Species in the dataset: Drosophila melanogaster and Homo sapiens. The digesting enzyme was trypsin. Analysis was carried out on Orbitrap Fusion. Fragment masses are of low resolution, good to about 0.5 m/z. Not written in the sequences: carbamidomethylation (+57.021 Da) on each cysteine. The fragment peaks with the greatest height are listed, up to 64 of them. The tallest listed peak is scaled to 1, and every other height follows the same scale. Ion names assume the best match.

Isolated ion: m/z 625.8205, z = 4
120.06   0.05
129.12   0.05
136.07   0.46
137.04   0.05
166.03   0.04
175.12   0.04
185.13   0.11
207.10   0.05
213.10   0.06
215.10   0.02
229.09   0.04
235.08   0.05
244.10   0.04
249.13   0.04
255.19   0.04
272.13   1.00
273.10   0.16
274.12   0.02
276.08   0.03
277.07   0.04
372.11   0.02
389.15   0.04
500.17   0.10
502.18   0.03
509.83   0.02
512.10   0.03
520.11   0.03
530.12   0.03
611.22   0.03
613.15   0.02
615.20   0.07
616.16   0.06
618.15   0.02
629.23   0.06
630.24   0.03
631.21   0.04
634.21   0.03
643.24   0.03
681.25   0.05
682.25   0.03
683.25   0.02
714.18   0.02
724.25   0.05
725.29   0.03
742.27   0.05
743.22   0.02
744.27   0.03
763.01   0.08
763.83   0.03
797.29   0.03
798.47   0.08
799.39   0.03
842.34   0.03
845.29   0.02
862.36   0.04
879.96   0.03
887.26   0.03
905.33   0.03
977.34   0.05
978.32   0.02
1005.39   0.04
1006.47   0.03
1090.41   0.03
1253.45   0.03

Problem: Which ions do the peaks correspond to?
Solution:
mz,ion
175.12,y1 +R
272.13,y2 +P
615.20,y5 +DLD
842.34,y7 +NI
1005.39,y8 +Y
681.25,y11++ +LDK
763.01,y12++ +Y
798.47,y13++ +A
879.96,y14++ +Y
213.10,b2 +VL
629.23,b6
742.27,b7 +L
905.33,b8 +Y
611.22,b6-H2O
185.13,a2
500.17,y4 or b5
136.07,immonium Y
743.22,b7 iso1
1006.47,y8 iso1

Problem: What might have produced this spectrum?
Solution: VLGTEELYAYLDKYNIDLDPR
Confidence: almost certain, 99%

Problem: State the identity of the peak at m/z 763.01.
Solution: The identity of the m/z 763.01 peak is y12++: the last 12 residues (YLDKYNIDLDPR), charge 2+.

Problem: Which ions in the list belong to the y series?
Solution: y1, y2, y5, y7, y8, y11, y12, y13 and y14.

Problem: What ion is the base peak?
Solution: The ion observed at m/z 272.13 is y2. It represents the last 2 residues (PR), charge 1+.

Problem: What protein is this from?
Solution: Casein kinase II subunit alpha (CkIIalpha, P08181, Drosophila melanogaster), residues 246 to 266.